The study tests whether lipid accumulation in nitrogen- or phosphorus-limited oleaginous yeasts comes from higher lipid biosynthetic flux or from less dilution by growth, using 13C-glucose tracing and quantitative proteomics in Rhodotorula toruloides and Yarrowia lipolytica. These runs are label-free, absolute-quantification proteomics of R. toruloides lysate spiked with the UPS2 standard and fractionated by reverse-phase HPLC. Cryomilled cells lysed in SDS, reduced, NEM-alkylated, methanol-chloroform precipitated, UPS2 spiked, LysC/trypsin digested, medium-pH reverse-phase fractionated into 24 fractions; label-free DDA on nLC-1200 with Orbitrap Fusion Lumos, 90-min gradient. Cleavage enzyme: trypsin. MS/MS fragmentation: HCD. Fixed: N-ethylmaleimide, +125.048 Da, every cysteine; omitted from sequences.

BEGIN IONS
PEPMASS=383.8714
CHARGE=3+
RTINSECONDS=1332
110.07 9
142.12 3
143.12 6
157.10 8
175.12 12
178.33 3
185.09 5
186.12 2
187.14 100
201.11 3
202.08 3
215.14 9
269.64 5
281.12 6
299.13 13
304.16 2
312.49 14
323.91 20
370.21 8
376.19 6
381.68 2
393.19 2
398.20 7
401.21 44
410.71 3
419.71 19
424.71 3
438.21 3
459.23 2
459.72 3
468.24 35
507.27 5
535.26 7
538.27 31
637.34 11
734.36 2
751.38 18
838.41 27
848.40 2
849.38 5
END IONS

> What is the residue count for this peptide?
It has 10 residues.

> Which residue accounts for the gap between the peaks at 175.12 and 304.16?
A difference of 129.04 is observed; it matches glutamate (E), residue mass 129.04.

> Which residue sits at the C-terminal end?
R = arginine.

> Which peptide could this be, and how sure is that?
1. TLPSNVHPER, 0.99

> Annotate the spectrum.
110.07 immonium H; 157.10 int(PS-CO); 175.12 y1; 185.09 int(PS); 187.14 a2; 201.11 y3^2; 202.08 int(SN); 215.14 b2; 269.64 y4^2; 281.12 int(PSN-H2O); 299.13 int(PSN); 304.16 y2; 312.49 y8^3; 376.19 y6^2; 398.20 int(PSNV); 401.21 y3; 410.71 y7-H2O^2; 419.71 y7^2; 438.21 int(SNVH); 459.23 y8-H2O^2; 459.72 y8-NH3^2; 468.24 y8^2; 535.26 int(PSNVH); 538.27 y4; 637.34 y5; 734.36 y6-NH3; 751.38 y6; 838.41 y7